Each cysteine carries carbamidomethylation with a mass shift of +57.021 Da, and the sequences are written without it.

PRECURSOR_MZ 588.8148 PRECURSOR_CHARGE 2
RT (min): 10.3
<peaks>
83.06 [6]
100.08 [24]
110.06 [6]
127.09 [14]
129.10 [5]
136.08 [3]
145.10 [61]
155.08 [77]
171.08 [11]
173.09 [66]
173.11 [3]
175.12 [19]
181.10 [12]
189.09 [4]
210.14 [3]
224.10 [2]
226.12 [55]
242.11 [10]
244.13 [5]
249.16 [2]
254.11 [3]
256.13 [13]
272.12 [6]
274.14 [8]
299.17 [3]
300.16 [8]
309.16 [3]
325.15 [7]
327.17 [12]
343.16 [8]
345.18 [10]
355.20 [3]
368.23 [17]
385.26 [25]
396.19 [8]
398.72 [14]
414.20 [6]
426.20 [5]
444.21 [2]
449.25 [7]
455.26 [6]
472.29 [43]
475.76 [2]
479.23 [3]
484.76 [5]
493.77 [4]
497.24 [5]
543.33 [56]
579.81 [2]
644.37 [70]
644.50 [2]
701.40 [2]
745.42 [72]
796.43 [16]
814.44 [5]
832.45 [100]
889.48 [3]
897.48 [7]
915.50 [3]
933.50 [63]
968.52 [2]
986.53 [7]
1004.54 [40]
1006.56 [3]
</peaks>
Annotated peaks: 145.10 is a2 | 155.08 is b2-H2O | 171.08 is internal-TS-H2O | 173.09 is b2 | 175.12 is y1 | 189.09 is internal-TS | 226.12 is b3-H2O | 244.13 is b3 | 256.13 is internal-ASP | 274.14 is internal-TAT | 327.17 is b4-H2O | 345.18 is b4 | 368.23 is y3-NH3 | 385.26 is y3 | 414.20 is b5-H2O | 455.26 is y4-NH3 | 472.29 is y4 | 493.77 is y10-H2O++ | 543.33 is y5 | 579.81 is prec-H2O++ | 644.37 is y6 | 745.42 is y7 | 814.44 is y8-H2O | 832.45 is y8 | 915.50 is y9-H2O | 933.50 is y9 | 986.53 is y10-H2O | 1004.54 is y10
ID: ATATSTTASPLR
Estimated confidence: 99%
Monoisotopic mass: 1175.6146 Da; Mass error: +0.4 ppm; Explained intensity: 80%; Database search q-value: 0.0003; From protein: Prolyl hydroxylase EGLN2 (EGLN2, Q96KS0); Position in protein: 66-77; Species: Homo sapiens; Precursor neutral mass: 1175.615 Da

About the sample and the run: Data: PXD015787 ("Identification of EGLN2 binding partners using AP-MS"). The sample was taken from Homo sapiens. Sample details: material: cell lysate GST pull-down; extract: GST affinity purification, tryptic peptides. For digestion, trypsin was used. Acquired on Q Exactive with HCD.